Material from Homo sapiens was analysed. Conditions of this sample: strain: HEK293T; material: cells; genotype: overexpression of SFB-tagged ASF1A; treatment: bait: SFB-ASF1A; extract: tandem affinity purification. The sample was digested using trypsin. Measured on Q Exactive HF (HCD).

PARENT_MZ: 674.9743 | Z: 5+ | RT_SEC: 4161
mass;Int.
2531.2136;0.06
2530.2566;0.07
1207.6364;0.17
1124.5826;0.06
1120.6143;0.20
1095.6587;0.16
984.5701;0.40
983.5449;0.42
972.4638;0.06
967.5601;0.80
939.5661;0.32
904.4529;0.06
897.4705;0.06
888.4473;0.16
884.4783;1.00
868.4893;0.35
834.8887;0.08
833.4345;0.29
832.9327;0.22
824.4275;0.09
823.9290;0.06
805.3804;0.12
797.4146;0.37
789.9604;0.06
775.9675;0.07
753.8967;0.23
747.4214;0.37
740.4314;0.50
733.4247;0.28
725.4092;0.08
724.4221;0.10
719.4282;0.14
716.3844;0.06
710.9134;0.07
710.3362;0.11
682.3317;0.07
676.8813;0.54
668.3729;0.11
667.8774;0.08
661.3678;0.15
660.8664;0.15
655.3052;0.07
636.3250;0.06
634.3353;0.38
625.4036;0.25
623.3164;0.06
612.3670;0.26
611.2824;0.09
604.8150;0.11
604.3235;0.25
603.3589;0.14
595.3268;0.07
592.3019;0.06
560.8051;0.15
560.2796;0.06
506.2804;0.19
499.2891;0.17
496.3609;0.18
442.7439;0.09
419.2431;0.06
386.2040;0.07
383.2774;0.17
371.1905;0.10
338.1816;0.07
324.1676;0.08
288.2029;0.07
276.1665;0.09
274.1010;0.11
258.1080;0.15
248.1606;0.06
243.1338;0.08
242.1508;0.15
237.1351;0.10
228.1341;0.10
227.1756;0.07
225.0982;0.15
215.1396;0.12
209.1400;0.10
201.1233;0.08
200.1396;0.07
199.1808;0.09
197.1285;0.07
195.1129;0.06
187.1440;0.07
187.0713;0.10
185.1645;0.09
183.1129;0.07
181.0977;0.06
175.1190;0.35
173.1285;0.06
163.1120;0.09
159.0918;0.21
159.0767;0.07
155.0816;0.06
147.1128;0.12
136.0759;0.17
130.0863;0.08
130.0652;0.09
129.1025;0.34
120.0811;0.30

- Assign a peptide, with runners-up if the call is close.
  RLLLEDQVKQEILQASGELSHVHIQSMLR
Estimated confidence: 99%

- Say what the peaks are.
  159.0767 = int. AS, 173.1285 = int. LS-CO, 175.1190 = y1, 183.1129 = int. LS-H2O, 187.0713 = int. GE, 199.1808 = int. LL-CO, 200.1396 = int. QV-CO, 201.1233 = int. LS, 209.1400 = int. HV-CO, 215.1396 = int. LE-CO, 225.0982 = int. SH, 227.1756 = int. LL, 228.1341 = int. QV, 237.1351 = int. HV, 242.1508 = int. LQ, 243.1338 = int. LE, 258.1080 = int. QE, 288.2029 = y2, 324.1676 = int. SHV, 338.1816 = int. LSH, 371.1905 = int. QEI, 383.2774 = b3, 386.2040 = int. KQE, 419.2431 = y3, 442.7439 = y7(2+), 496.3609 = b4, 499.2891 = int. KQEI, 506.2804 = y4, 560.8051 = y9(2+), 603.3589 = b10-H2O(2+), 604.3235 = y10(2+), 612.3670 = b10(2+), 625.4036 = b5, 634.3353 = y5, 660.8664 = y11(2+), 661.3678 = y11(2+) M+1, 667.8774 = b11-H2O(2+), 668.3729 = b11-NH3(2+), 676.8813 = b11(2+), 716.3844 = y12-H2O(2+), 724.4221 = b12-H2O(2+), 733.4247 = b12(2+), 740.4314 = b6, 747.4214 = y6, 753.8967 = y13(2+), 789.9604 = b13(2+), 797.4146 = y14(2+), 823.9290 = y15-H2O(2+), 824.4275 = y15-NH3(2+), 832.9327 = y15(2+), 833.4345 = y15(2+) M+1, 868.4893 = b7, 884.4783 = y7, 888.4473 = y16-NH3(2+), 939.5661 = a8, 967.5601 = b8, 983.5449 = y8, 1095.6587 = b9, 1120.6143 = y9, 1207.6364 = y10